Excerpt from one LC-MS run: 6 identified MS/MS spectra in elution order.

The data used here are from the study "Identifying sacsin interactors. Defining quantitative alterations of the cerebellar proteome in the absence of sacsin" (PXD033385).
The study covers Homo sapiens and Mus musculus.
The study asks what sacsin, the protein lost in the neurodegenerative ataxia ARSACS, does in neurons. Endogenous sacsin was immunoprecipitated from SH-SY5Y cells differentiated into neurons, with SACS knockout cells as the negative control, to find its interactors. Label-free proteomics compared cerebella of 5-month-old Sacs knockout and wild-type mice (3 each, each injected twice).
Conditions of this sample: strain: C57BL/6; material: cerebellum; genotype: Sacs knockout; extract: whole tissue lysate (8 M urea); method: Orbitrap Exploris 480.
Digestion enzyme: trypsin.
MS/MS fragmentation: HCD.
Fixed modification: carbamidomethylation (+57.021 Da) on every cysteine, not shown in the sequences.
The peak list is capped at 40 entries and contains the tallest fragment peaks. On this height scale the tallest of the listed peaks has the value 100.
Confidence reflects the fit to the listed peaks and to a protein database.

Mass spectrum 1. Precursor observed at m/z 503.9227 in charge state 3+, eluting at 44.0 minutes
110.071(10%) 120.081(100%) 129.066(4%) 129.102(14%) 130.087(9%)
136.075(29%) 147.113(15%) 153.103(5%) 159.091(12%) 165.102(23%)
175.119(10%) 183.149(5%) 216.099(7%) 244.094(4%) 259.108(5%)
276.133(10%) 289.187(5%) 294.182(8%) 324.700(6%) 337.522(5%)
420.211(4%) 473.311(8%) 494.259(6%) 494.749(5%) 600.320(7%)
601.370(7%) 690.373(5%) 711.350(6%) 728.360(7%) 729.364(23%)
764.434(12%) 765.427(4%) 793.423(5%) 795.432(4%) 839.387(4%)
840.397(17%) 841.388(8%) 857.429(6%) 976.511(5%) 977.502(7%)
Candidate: NSTTDQVYQAIAAK - fairly high
What each peak is:
129.102 → y1-H2O+
130.087 → y1-NH3+
136.075 → imm. Y
147.113 → y1+
289.187 → y3+
473.311 → y5+
601.370 → y6+
764.434 → y7+

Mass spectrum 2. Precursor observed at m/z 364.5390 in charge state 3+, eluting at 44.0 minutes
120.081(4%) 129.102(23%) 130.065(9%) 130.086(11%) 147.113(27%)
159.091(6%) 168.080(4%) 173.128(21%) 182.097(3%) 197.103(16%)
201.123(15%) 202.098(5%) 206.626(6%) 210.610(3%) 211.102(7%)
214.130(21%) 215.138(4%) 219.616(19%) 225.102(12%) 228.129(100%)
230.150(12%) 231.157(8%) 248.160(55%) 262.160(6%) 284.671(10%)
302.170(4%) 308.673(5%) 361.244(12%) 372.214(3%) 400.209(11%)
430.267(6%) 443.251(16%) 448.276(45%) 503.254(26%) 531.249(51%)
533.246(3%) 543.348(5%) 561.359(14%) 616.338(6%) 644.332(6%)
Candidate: GRWMLSLTK - high
From protein: 2',3'-cyclic-nucleotide 3'-phosphodiesterase (Cnp, P16330)
What each peak is:
129.102 → y1-H2O+
130.086 → y1-NH3+
147.113 → y1+
159.091 → imm. W
173.128 → int(LS-CO)
197.103 → b2-NH3+
201.123 → int(LS)
214.130 → b2+
215.138 → int(LT)
230.150 → y2-H2O+
248.160 → y2+
302.170 → int(SLT)
361.244 → y3+
372.214 → a3+
400.209 → b3+
430.267 → y4-H2O+
448.276 → y4+
503.254 → a4+
531.249 → b4+
543.348 → y5-H2O+
561.359 → y5+
616.338 → a5+
644.332 → b5+

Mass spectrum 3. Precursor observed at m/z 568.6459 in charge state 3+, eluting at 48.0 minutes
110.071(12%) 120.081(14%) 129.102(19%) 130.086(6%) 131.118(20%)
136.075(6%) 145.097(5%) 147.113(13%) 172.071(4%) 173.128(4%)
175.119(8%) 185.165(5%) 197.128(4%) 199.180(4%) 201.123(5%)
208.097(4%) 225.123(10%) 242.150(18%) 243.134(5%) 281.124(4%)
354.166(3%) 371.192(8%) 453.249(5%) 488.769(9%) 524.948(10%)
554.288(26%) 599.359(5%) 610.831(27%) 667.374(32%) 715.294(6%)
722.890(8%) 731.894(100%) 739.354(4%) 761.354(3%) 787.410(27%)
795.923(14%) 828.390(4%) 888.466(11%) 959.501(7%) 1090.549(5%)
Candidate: LQELIMAPSRYNIR - high
What each peak is:
136.075 → imm. Y
175.119 → y1+
225.123 → b2-NH3+
242.150 → b2+
243.134 → int(EL)
354.166 → b3-NH3+
371.192 → b3+
453.249 → y7++
488.769 → y8++
554.288 → y9++
610.831 → y10++
667.374 → y11++
722.890 → y12-H2O++
731.894 → y12++
787.410 → y13-NH3++
795.923 → y13++
888.466 → y7-NH3+
959.501 → y8-NH3+
1090.549 → y9-NH3+

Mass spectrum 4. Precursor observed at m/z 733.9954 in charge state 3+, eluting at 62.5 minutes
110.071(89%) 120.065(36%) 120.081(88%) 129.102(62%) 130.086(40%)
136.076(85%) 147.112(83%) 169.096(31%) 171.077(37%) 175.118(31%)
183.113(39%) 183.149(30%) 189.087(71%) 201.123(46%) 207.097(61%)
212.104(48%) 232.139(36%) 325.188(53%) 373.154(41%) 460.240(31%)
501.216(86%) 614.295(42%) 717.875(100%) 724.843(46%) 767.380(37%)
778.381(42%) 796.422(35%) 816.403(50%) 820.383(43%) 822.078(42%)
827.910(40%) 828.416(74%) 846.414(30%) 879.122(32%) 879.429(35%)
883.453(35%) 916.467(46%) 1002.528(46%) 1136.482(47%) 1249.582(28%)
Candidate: STGCDFAVSPNLMPM(ox)QQIST - fairly high
From protein: Succinyl-CoA:3-ketoacid coenzyme A transferase 1, mitochondrial (Oxct1, Q9D0K2)
What each peak is:
120.065 → y1+
120.081 → imm. F
171.077 → b2-H2O+
189.087 → b2+
207.097 → y2+
820.383 → y7+

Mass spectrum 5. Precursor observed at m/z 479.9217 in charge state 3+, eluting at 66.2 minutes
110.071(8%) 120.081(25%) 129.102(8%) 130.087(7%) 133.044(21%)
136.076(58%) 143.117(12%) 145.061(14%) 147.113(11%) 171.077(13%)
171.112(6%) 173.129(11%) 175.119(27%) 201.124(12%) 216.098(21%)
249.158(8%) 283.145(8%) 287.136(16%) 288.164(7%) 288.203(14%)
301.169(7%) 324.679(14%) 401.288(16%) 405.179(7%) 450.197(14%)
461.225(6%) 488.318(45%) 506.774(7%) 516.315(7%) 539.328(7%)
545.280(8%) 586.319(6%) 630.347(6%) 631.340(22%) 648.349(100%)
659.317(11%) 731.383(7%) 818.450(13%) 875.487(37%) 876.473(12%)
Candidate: SGAAYIGGICSLLR - high
From protein: Disintegrin and metalloproteinase domain-containing protein 22 (Adam22, Q9R1V6)
What each peak is:
133.044 → imm. C(cam)
136.076 → imm. Y
143.117 → int(IG-CO)
145.061 → b2+
171.112 → int(IG)
173.129 → int(SL-CO)
175.119 → y1+
201.124 → int(SL)
216.098 → b3+
287.136 → b4+
288.203 → y2+
324.679 → y5++
401.288 → y3+
450.197 → b5+
488.318 → y4+
545.280 → b6-H2O+
630.347 → y5-H2O+
648.349 → y5+
659.317 → b8-H2O+
818.450 → y7+
875.487 → y8+

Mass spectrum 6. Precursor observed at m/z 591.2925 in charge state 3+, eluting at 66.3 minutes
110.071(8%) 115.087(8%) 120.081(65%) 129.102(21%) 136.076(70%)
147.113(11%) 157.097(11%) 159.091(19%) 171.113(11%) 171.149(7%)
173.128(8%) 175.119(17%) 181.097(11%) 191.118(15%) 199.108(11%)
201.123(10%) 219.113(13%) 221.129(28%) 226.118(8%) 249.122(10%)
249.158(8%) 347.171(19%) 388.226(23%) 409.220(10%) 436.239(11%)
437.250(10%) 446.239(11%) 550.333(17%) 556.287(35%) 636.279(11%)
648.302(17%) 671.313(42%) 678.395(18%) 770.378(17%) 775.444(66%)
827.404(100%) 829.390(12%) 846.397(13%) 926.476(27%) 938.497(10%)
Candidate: FAQVSDPTVGVDFFSR - high
What each peak is:
120.081 → imm. F
129.102 → int(VG-CO)
157.097 → int(VG)
171.113 → int(PT-CO)
173.128 → int(TV-CO)
175.119 → y1+
181.097 → int(PT-H2O)
191.118 → a2+
199.108 → int(PT)
201.123 → int(TV)
219.113 → b2+
347.171 → b3+
409.220 → y3+
446.239 → b4+
556.287 → y4+
648.302 → b6+
671.313 → y5+
770.378 → y6+
827.404 → y7+
846.397 → b8+
926.476 → y8+